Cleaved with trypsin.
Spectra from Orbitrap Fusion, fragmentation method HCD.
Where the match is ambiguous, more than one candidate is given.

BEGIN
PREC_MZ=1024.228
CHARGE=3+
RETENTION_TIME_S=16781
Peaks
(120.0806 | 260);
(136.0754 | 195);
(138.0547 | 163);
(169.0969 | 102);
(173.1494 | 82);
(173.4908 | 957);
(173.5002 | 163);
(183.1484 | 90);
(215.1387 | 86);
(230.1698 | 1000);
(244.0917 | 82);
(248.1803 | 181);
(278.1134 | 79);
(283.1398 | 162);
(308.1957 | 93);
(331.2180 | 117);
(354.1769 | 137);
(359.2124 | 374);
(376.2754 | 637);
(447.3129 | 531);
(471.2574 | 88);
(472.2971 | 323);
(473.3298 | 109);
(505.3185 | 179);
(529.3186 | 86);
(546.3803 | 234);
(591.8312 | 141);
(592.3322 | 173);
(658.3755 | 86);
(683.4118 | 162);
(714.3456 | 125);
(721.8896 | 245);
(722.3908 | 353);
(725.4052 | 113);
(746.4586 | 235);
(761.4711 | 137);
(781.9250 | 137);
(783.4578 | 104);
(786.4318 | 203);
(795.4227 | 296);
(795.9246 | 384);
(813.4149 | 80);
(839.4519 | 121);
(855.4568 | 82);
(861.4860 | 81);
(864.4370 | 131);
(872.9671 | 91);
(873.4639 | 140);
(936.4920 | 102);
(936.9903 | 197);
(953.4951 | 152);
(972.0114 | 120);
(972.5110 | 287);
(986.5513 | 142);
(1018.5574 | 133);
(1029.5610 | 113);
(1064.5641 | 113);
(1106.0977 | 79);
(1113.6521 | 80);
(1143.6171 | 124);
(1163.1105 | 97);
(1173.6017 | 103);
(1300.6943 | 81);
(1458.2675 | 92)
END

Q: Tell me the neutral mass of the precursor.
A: Result 3069.662 Da; calc: (m/z − 1.00728) × 3.

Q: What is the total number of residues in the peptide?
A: 19 residues in total.

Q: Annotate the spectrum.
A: immonium F 120.08, immonium Y 136.08, tag ion 230.17, a1 331.22, b1 359.21, y1 376.28, b2 472.30, y2 505.32, b3 658.38, y7++ 683.41, y4 746.46, y9++ 783.46, b4 786.43, y10-NH3++ 839.45, b5-H2O 855.46, y5 861.49, b5 873.46, b6 986.55, p-NH3+++ 1018.56, b15++ 1163.11

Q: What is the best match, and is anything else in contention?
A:
  [TMT6plex]-ELWQSIYNLEAEK[TMT6plex]FDLQEK[TMT6plex] - secure

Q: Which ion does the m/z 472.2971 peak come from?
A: Ion: b2. m/z: 472.2971. Corresponds to the first 2 residues (EL), charge 1+.

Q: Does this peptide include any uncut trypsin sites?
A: Uncut after K13; total 1.

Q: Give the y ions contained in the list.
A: y1, y2, y4, y5, y7 and y9.

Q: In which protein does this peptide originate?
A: Troponin T, cardiac muscle (Tnnt2, H8WGD3), residues 244 to 262.